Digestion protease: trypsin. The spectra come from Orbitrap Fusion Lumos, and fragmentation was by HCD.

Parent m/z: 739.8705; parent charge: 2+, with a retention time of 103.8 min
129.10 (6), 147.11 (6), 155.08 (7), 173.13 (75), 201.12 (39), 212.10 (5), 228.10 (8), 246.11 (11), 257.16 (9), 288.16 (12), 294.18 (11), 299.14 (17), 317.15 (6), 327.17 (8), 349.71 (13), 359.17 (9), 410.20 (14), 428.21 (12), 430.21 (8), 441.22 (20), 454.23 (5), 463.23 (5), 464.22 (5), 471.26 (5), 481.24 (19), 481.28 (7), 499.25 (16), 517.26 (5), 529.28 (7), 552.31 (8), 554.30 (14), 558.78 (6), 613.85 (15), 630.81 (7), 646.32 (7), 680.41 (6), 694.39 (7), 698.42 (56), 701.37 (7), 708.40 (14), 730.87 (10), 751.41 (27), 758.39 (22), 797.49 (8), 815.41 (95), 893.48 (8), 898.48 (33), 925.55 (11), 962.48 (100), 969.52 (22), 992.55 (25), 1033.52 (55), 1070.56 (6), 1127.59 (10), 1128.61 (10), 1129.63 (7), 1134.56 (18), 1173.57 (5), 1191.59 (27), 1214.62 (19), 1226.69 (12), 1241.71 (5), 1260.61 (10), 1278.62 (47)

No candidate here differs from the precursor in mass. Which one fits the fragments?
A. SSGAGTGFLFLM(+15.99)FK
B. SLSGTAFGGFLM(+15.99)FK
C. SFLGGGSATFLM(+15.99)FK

B

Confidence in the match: 0.99
Fragment ions: 147.11 -> y1 | 294.18 -> y2 | 441.22 -> y3 | 554.30 -> y4 | 701.37 -> y5 | 758.39 -> y6 | 815.41 -> y7 | 962.48 -> y8 | 1033.52 -> y9 | 1134.56 -> y10 | 1191.59 -> y11 | 1278.62 -> y12 | 201.12 -> b2 | 288.16 -> b3 | 517.26 -> b6 | 129.10 -> y1-H2O | 694.39 -> y6-CH4SO | 751.41 -> y7-CH4SO | 898.48 -> y8-CH4SO | 969.52 -> y9-CH4SO | 1070.56 -> y10-CH4SO | 558.78 -> y10-H2O 2+ | 1127.59 -> y11-CH4SO | 1173.57 -> y11-H2O | 1214.62 -> y12-CH4SO | 1260.61 -> y12-H2O | 630.81 -> y12-H2O 2+ | 327.17 -> b4-H2O | 428.21 -> b5-H2O | 499.25 -> b6-H2O | 646.32 -> b7-H2O | 173.13 -> a2 | 730.87 -> parent-H2O 2+ | 228.10 -> internal SGT-H2O | 246.11 -> internal SGT | 317.15 -> internal SGTA